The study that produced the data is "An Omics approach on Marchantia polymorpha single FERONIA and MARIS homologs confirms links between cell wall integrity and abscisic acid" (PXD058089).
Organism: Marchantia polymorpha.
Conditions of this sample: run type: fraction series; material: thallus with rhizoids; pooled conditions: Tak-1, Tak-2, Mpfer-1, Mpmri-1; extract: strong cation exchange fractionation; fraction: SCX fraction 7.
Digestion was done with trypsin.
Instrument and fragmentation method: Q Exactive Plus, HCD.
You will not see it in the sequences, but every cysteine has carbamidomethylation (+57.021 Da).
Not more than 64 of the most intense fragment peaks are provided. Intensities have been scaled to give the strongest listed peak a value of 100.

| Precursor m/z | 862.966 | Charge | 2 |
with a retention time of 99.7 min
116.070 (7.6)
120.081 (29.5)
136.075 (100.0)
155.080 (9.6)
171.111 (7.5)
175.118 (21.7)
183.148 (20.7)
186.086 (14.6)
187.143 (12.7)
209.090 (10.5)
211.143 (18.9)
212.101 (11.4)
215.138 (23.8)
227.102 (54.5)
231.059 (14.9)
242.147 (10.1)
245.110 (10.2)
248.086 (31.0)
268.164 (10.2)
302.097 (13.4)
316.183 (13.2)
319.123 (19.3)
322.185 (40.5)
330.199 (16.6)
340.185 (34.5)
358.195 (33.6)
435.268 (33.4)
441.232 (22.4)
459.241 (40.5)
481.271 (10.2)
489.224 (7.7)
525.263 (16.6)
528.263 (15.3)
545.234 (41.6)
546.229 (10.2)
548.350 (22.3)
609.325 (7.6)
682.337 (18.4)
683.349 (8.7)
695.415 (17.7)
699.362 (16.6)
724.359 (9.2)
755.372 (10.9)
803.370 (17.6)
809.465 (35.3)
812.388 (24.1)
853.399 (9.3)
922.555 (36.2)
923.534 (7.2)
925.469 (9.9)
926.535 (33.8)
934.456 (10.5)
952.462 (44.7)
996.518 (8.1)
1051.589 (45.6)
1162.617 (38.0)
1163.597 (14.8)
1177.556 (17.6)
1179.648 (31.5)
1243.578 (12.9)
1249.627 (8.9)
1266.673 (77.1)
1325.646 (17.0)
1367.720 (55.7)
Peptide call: [Acetyl]-TTLTSQELNFLIFR [almost certain]
Elemental formula: C79H125N19O24; Theoretical neutral mass: 1723.9145 Da; Intensity explained: 56%; Bond coverage: 12 of 13; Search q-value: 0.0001
Fragment assignments:
- a1+, 116.070
- immonium F, 120.081
- y1+, 175.118
- internal TL-CO, 187.143
- internal TL, 215.138
- b2-H2O+, 227.102
- b2+, 245.110
- internal TLT, 316.183
- y2+, 322.185
- a3+, 330.199
- b3-H2O+, 340.185
- b3+, 358.195
- y3+, 435.268
- b4-H2O+, 441.232
- b4+, 459.241
- b5-H2O+, 528.263
- y4+, 548.350
- y5+, 695.415
- b7+, 803.370
- y6+, 809.465
- y7+, 922.555
- y8+, 1051.589
- y9-NH3+, 1162.617
- b10+, 1177.556
- y9+, 1179.648
- y10-NH3+, 1249.627
- y10+, 1266.673
- y11+, 1367.720